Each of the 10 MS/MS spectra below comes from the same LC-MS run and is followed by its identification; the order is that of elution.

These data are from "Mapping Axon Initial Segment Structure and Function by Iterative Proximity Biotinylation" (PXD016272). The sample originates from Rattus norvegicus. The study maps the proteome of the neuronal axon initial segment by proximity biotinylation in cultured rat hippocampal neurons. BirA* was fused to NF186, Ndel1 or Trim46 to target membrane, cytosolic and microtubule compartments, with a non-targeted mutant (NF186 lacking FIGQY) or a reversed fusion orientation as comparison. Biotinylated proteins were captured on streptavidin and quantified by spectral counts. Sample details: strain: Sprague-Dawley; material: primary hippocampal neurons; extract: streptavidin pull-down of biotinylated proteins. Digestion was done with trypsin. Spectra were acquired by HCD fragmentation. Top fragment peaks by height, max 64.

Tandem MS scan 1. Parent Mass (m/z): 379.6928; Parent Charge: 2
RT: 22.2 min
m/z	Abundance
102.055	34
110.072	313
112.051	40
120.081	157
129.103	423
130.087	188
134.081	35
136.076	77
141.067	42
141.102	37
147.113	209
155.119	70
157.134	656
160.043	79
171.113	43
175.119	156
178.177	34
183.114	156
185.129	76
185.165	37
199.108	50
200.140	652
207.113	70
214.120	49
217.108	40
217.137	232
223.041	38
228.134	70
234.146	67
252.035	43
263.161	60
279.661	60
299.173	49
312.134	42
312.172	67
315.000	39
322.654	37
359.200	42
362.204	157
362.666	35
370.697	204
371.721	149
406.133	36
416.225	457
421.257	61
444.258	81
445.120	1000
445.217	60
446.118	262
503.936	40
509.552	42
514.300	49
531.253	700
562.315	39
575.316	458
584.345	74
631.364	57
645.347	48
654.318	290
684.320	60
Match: NLDGPSR
Est. probability: 95%
Competing matches: nothing close
Theoretical neutral mass: 757.3719 Da; Share of listed intensity explained: 23%; Bonds covered: 4 of 6
Peaks accounted for: y1 = 175.119, a2 = 200.140, b2 = 228.134, y3 = 359.200, y4 = 416.225, y5 = 531.253

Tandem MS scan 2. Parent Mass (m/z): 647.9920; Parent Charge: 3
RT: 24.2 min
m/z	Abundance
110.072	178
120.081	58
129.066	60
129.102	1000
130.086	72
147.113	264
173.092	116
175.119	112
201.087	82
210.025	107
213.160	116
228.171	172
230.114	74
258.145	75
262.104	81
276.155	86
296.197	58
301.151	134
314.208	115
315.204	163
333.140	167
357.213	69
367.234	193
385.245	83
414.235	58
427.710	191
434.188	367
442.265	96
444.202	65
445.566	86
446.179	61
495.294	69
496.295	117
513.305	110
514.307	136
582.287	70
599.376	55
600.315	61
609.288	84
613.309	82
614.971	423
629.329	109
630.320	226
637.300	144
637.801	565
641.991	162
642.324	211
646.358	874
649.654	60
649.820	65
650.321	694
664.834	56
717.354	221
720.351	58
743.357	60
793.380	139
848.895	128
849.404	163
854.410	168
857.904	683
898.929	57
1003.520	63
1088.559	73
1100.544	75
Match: VKEEQEVFVHSGPNSQK
Est. probability: 99%
Competing matches: nothing close
Theoretical neutral mass: 1940.9592 Da; Share of listed intensity explained: 49%; Bonds covered: 10 of 16
Peaks accounted for: imm H = 110.072, imm F = 120.081, y1-H2O = 129.102, y1-NH3 = 130.086, y1 = 147.113, y3-NH3^2 = 173.092, b2 = 228.171, y4-NH3^2 = 230.114, y2-NH3 = 258.145, b3 = 357.213, y8^2 = 427.710, y11^2 = 600.315, b10^2 = 613.309, y16^3 = 614.971, y6 = 630.320, precursor-H2O^3 = 641.991, precursor-NH3^3 = 642.324, y12^2 = 664.834, y7 = 717.354, y13-NH3^2 = 720.351, b6 = 743.357, y14^2 = 793.380, y15-H2O^2 = 848.895, y15-H2O^2+i = 849.404, y8 = 854.410, y15^2 = 857.904, b9 = 1088.559, y10 = 1100.544

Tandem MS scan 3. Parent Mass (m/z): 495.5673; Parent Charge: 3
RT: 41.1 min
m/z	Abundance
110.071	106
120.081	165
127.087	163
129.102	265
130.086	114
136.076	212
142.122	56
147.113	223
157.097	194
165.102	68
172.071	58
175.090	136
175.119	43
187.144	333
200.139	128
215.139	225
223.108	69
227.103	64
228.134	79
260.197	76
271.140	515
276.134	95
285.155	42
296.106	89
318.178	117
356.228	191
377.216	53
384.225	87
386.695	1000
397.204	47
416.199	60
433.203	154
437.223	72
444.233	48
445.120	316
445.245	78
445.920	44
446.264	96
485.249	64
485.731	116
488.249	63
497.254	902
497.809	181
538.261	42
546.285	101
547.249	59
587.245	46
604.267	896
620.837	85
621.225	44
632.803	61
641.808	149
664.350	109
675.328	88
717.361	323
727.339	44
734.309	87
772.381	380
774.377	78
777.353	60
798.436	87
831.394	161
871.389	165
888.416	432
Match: AMEMSHPSQPELK
Est. probability: 90%
Competing matches: nothing close
Theoretical neutral mass: 1483.6799 Da; Share of listed intensity explained: 11%; Bonds covered: 4 of 12
Peaks accounted for: imm H = 110.071, y1-H2O = 129.102, y1-NH3 = 130.086, y1 = 147.113, a2 = 175.090, y2 = 260.197, y11-H2O^2 = 632.803, y11^2 = 641.808, y7 = 798.436

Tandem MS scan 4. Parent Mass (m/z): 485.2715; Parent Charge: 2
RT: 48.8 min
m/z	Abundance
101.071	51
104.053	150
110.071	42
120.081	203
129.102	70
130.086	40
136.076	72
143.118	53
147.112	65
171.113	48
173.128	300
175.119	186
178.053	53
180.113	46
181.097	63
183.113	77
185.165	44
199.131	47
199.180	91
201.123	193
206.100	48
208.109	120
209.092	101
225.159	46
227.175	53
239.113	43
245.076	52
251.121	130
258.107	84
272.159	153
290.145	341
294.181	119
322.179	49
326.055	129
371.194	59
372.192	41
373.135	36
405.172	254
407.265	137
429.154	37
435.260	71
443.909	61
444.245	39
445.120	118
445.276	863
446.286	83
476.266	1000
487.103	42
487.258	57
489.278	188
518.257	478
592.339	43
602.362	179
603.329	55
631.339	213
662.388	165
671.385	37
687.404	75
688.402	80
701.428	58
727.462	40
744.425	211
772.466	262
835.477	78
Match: QPLLLDDR
Est. probability: 99%
Competing matches: nothing close
Theoretical neutral mass: 968.5291 Da; Share of listed intensity explained: 42%; Bonds covered: 6 of 7
Peaks accounted for: a1 = 101.071, y1 = 175.119, int. LL-CO = 199.180, b2-H2O = 208.109, b2-NH3 = 209.092, int. LL = 227.175, y4-NH3^2 = 251.121, y2 = 290.145, b3-NH3 = 322.179, y3 = 405.172, b4-NH3 = 435.260, precursor-H2O^2 = 476.266, y4 = 518.257, y5 = 631.339, b6-H2O = 662.388, y6 = 744.425

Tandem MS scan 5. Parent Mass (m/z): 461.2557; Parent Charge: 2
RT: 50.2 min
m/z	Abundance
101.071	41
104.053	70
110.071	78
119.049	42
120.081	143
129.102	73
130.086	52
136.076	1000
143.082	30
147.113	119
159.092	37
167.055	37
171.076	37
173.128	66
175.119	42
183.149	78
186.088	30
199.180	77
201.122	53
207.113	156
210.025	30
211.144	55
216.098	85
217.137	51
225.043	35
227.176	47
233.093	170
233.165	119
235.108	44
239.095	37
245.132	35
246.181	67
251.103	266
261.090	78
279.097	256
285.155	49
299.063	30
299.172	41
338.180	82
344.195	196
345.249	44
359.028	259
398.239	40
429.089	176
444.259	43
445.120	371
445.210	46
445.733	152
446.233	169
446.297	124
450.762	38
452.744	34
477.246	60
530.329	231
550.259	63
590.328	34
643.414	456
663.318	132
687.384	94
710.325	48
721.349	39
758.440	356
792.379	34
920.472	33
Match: YDLGQVVK
Est. probability: 99%
Competing matches: nothing close
Theoretical neutral mass: 920.4967 Da; Share of listed intensity explained: 45%; Bonds covered: 6 of 7
Peaks accounted for: imm Q = 101.071, y1-H2O = 129.102, y1-NH3 = 130.086, imm Y = 136.076, y1 = 147.113, int. GQ = 186.088, y2 = 246.181, a2 = 251.103, b2-H2O = 261.090, b2 = 279.097, int. GQV = 285.155, int. LGQ = 299.172, y3 = 345.249, int. LGQV = 398.239, precursor-NH3^2 = 452.744, y5 = 530.329, y6 = 643.414, y7 = 758.440

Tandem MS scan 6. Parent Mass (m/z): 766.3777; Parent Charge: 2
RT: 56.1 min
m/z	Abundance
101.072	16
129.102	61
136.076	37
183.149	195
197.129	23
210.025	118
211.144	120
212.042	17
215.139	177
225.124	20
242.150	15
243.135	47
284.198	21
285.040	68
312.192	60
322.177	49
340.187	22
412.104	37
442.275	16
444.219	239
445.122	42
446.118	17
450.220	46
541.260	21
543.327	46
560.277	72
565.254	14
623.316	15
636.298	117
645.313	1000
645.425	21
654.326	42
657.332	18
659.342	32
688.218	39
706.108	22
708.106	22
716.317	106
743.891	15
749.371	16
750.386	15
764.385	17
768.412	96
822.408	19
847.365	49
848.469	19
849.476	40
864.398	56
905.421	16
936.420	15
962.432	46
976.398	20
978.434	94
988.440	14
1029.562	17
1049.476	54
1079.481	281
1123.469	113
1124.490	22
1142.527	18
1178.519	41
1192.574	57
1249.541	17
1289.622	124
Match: ELPITNDIADSSEK
Est. probability: 99%
Competing matches: nothing close
Theoretical neutral mass: 1530.7413 Da; Share of listed intensity explained: 58%; Bonds covered: 8 of 13
Peaks accounted for: y1-H2O = 129.102, int. LP-CO = 183.149, int. LP = 211.144, a2 = 215.139, b2-H2O = 225.124, b2 = 243.135, a3 = 312.192, b3-H2O = 322.177, b3 = 340.187, y4 = 450.220, int. PITND = 541.260, y5 = 565.254, y12^2 = 645.313, y7 = 749.371, y8-NH3 = 847.365, y8 = 864.398, y9 = 978.434, y10 = 1079.481, y11 = 1192.574, y12 = 1289.622

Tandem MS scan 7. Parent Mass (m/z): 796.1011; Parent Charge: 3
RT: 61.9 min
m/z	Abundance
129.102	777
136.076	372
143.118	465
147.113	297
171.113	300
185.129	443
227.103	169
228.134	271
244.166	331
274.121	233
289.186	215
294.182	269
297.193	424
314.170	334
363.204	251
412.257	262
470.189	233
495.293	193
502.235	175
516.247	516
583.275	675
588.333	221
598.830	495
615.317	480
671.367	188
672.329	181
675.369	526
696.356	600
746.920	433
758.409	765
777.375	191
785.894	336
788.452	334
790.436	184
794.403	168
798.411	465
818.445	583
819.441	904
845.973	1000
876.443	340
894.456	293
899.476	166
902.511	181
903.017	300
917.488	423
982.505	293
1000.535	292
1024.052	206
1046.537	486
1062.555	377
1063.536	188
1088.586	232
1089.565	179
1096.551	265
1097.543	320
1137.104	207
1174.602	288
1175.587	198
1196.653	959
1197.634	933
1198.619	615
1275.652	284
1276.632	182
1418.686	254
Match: IPENEIPTPAKPVTDLTSAPAPK
Est. probability: 99%
Competing matches: nothing close
Theoretical neutral mass: 2385.2791 Da; Share of listed intensity explained: 47%; Bonds covered: 14 of 22
Peaks accounted for: y1-H2O = 129.102, y1 = 147.113, y2 = 244.166, y3-H2O = 297.193, y4 = 412.257, int. PENE = 470.189, int. PTPAK = 495.293, b5 = 583.275, y12^2 = 598.830, y7 = 671.367, b6 = 696.356, y15^2 = 746.920, y22^3 = 758.409, y16-H2O^2 = 788.452, precursor-NH3^3 = 790.436, y17^2 = 845.973, b8-H2O = 876.443, b8 = 894.456, y9 = 899.476, y18^2 = 902.511, y18^2+i = 903.017, y10-H2O = 982.505, y10 = 1000.535, y20^2 = 1024.052, b10 = 1062.555, y21^2 = 1088.586, y22^2 = 1137.104, y12 = 1196.653
Likely interfering peptide: LAETQEEISAEVAAK [z=2] - b2 = 185.129, y3 = 289.186, b3 = 314.170, y6 = 588.333, y7 = 675.369, y9 = 917.488, y10 = 1046.537, y11 = 1174.602

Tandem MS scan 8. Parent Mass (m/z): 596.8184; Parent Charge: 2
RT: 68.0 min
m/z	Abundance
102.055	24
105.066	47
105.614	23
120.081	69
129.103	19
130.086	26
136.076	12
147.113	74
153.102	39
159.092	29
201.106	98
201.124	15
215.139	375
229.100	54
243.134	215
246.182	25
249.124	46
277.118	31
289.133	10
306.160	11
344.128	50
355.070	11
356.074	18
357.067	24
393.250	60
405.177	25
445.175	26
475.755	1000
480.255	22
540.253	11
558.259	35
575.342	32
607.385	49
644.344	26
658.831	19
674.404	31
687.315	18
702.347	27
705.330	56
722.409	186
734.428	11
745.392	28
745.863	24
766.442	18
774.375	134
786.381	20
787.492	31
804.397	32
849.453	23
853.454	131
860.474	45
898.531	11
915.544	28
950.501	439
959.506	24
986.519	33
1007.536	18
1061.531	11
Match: LEPMDTIFVK
Est. probability: 99%
Competing matches: nothing close
Theoretical neutral mass: 1191.6209 Da; Share of listed intensity explained: 75%; Bonds covered: 7 of 9
Peaks accounted for: imm E = 102.055, imm F = 120.081, y1-H2O = 129.103, y1-NH3 = 130.086, y1 = 147.113, int. PM-CO = 201.106, a2 = 215.139, int. PM = 229.100, b2 = 243.134, y2 = 246.182, int. PMD = 344.128, y3 = 393.250, int. PMDT = 445.175, y8^2 = 475.755, int. PMDTI = 558.259, y5 = 607.385, int. PMDTIF = 705.330, y6 = 722.409, y7 = 853.454, y8 = 950.501, y9-H2O = 1061.531

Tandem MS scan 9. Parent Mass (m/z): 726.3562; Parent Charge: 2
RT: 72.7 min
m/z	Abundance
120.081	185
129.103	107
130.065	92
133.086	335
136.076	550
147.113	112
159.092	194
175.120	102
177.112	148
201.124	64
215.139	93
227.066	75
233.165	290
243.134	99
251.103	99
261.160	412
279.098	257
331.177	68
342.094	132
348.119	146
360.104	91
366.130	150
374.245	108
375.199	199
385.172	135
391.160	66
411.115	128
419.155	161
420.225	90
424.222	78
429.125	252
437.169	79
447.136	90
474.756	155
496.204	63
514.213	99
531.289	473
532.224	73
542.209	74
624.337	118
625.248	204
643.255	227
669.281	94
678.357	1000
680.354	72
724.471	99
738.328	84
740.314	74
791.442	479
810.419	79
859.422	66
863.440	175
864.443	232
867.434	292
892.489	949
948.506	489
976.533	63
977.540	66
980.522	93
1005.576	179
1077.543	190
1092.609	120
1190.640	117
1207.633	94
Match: EDDSLTIFGVAER
Est. probability: 99%
Competing matches: nothing close
Theoretical neutral mass: 1450.6940 Da; Share of listed intensity explained: 47%; Bonds covered: 9 of 12
Peaks accounted for: imm F = 120.081, y1 = 175.120, int. SL = 201.124, int. LT = 215.139, b2-H2O = 227.066, int. IF-CO = 233.165, int. IF = 261.160, b3-H2O = 342.094, b3 = 360.104, y3 = 375.199, b4-H2O = 429.125, b4 = 447.136, y5 = 531.289, b5-H2O = 542.209, b6-H2O = 643.255, y6 = 678.357, y7 = 791.442, y8 = 892.489, y9 = 1005.576, y10 = 1092.609, y11 = 1207.633

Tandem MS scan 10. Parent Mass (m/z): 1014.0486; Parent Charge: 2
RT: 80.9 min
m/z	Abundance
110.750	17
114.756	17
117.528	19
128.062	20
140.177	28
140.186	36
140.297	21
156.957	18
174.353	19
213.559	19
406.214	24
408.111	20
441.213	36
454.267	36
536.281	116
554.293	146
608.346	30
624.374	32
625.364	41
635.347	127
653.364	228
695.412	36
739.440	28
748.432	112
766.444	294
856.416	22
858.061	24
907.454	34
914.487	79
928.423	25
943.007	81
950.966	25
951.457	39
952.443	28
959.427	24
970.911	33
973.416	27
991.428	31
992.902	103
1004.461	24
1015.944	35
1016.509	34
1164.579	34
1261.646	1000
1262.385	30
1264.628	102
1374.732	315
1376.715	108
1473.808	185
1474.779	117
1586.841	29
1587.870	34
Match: AAGPGSLVLPGSLTASLEC[Carbamidomethyl]VK
Est. probability: 90%
Competing matches: nothing close
Theoretical neutral mass: 2026.0769 Da; Share of listed intensity explained: 70%; Bonds covered: 9 of 20
Peaks accounted for: y3 = 406.214, b6 = 441.213, int. PGSLV = 454.267, b7-H2O = 536.281, b7 = 554.293, a8 = 625.364, b8-H2O = 635.347, b8 = 653.364, b9-H2O = 748.432, b9 = 766.444, y8 = 907.454, y18^2 = 914.487, y19^2 = 943.007, y11 = 1164.579, y12 = 1261.646, y13 = 1374.732, y14 = 1473.808